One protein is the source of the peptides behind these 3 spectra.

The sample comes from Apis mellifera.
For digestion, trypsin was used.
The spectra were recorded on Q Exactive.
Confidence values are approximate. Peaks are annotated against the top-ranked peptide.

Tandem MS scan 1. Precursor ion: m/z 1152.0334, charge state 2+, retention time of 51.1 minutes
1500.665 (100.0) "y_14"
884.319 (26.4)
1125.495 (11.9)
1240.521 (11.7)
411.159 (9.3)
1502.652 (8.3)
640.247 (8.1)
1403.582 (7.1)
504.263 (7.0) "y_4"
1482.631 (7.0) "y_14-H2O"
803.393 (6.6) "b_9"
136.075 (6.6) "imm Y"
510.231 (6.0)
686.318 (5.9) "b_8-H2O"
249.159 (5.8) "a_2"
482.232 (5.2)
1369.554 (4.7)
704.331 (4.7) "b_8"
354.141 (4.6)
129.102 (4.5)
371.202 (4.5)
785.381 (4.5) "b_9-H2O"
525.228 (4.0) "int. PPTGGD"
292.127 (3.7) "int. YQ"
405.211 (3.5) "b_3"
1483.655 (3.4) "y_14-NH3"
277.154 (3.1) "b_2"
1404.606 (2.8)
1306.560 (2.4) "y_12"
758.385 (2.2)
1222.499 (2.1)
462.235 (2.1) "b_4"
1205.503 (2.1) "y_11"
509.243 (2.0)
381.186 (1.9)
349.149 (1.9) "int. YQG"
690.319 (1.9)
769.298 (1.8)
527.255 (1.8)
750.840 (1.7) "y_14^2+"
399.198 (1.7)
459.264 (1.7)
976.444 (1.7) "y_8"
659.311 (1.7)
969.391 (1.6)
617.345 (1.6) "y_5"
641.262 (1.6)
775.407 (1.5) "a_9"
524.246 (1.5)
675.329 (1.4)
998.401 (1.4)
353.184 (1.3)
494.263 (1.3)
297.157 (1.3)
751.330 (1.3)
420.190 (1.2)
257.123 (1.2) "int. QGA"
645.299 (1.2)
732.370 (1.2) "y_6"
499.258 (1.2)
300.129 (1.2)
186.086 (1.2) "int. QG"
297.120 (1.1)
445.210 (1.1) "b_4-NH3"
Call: LYQGAGGGVPPTGGDDEDLKDEL - 0.99

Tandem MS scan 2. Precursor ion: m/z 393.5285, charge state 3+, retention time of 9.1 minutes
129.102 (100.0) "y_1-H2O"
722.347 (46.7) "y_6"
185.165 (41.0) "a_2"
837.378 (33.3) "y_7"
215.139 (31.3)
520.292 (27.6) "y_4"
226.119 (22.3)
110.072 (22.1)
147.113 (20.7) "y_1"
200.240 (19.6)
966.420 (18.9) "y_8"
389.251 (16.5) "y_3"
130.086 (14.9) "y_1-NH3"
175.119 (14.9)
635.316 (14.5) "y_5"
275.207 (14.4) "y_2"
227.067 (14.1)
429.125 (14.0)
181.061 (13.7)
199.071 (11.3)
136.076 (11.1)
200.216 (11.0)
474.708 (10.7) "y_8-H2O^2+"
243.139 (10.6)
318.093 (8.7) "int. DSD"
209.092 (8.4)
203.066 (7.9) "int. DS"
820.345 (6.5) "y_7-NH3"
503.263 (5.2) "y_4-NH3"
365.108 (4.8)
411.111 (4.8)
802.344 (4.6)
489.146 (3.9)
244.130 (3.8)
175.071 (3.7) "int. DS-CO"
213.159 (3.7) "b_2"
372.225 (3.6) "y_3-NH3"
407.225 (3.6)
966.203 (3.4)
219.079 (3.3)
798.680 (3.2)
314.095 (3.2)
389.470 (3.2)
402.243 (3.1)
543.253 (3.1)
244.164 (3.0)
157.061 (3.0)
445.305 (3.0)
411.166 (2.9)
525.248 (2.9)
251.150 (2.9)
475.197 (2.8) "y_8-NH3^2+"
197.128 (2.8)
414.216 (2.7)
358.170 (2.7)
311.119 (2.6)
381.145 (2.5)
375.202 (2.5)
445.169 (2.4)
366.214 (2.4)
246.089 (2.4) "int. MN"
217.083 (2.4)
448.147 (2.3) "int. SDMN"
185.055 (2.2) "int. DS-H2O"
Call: VLEDSDMNKK - 0.99

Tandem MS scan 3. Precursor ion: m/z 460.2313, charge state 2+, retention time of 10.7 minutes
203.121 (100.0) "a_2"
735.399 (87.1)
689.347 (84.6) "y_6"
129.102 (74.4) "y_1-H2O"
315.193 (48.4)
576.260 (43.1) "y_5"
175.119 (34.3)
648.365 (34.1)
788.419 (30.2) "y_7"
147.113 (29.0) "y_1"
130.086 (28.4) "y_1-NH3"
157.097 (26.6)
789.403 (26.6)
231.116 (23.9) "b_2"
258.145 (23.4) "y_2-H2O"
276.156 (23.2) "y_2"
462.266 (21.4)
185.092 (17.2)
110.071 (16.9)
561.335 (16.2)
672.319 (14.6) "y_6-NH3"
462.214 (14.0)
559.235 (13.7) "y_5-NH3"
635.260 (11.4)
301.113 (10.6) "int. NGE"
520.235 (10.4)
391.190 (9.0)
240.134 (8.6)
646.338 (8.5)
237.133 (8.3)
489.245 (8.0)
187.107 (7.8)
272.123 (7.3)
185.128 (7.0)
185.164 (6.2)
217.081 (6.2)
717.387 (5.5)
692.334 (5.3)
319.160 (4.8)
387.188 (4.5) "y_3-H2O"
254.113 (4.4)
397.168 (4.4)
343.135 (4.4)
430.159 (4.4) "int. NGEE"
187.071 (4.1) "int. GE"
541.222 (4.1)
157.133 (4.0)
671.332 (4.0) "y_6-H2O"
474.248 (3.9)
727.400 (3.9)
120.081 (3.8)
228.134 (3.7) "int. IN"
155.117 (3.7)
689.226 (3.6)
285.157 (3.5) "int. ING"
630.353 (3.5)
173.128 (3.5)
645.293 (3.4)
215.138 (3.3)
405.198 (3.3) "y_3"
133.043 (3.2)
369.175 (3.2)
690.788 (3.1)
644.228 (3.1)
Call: MVINGEEK - 0.99

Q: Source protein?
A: Endoplasmic reticulum chaperone BIP (Hsc70-3, A0A7M6URI6).

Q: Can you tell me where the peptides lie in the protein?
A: MVINGEEK (133-140), VLEDSDMNKK (347-356), LYQGAGGGVPPTGGDDEDLKDEL (636-658).

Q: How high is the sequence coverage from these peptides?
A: They cover 6% of the protein, 41 of its 658 residues.